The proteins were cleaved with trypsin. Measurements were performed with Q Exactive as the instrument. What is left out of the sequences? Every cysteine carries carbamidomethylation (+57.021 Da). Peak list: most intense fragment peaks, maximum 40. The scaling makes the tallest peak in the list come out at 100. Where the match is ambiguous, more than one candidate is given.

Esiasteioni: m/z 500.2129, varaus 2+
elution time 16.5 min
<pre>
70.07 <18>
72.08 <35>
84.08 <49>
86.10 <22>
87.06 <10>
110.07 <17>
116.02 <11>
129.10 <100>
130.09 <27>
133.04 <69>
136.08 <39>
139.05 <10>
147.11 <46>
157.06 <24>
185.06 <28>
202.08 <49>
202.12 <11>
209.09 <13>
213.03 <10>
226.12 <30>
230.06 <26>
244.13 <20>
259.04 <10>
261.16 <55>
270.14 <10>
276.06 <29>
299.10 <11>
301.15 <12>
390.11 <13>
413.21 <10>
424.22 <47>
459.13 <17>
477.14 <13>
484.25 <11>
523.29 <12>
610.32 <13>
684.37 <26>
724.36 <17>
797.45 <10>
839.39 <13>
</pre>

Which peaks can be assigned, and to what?
- 147.11: y1 +K
- 261.16: y2 +N
- 424.22: y3 +Y
- 523.29: y4 +V
- 610.32: y5 +S
- 724.36: y6 +N
- 839.39: y7 +D
- 276.06: b2 +CD
- 390.11: b3 +N
- 477.14: b4 +S
- 129.10: y1-H2O
- 130.09: y1-NH3
- 244.13: y2-NH3
- 459.13: b4-H2O
- 133.04: a1
- 202.08: internal-NS
- 301.15: internal-NSV
- 72.08: immonium V
- 84.08: immonium K-NH3
- 87.06: immonium N
- 136.08: immonium Y

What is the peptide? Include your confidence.
* CDNSVYNK (confidence 99%)

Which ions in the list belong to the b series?
b2, b3 and b4.

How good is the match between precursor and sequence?
The error is -1.5 ppm, given a calculated m/z of 500.2136.